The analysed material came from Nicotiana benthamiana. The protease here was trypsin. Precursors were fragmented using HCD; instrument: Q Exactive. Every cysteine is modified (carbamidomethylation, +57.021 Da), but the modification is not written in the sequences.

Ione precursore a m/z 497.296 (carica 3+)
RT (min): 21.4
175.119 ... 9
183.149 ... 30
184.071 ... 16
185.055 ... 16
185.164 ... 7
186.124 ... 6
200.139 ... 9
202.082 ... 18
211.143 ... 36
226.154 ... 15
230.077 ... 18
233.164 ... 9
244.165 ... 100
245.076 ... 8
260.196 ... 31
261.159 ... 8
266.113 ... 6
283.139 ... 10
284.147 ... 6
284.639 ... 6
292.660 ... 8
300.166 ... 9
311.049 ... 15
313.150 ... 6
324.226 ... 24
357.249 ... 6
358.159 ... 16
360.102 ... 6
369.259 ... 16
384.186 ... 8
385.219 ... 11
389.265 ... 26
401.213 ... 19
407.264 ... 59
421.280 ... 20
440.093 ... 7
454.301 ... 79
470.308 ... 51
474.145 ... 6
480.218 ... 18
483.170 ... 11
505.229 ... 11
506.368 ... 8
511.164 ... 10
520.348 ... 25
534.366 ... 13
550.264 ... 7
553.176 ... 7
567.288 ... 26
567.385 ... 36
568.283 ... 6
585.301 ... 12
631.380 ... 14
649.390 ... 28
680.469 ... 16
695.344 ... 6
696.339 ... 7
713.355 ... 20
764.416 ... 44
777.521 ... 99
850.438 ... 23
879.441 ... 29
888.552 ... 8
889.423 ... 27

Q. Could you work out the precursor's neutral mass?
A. Take the m/z, subtract 1.00728, multiply what remains by 3, and you get 1488.866 Da.

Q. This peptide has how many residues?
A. It contains 14 residues.

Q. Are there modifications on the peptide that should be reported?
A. No, nothing to report.

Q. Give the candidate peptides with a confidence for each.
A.
#1 NGKTPSQPLLPLPK, very high

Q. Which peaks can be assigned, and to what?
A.
mz,ion
244.165,y2
777.521,y7
454.301,y4
567.385,y5
567.288,b6-H2O
389.265,y7^2
324.226,internal PLL
421.280,internal PLLP
713.355,b7
401.213,b4
680.469,y6
226.154,y2-H2O
534.366,internal PLLPL
585.301,b6
283.139,b3-NH3
300.166,b3
384.186,b4-NH3
888.552,y8-NH3
284.147,b6-H2O^2
284.639,b6-NH3^2
313.150,internal PSQ
695.344,b7-H2O
357.249,y3

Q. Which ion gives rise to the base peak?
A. The annotation at m/z 244.165 is y2, which stands for the last 2 residues (PK), charge 1+.